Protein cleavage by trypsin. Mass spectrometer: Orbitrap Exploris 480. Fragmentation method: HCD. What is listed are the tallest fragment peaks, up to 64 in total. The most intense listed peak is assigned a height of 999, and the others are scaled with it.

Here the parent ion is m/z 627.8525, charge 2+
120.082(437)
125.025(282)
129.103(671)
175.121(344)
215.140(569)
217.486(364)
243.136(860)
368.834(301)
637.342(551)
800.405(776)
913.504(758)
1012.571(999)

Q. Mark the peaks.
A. y1+ (175.121) | a2+ (215.140) | b2+ (243.136) | y6+ (913.504) | y7+ (1012.571)

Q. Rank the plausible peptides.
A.
- IEVLYYLWR - 99%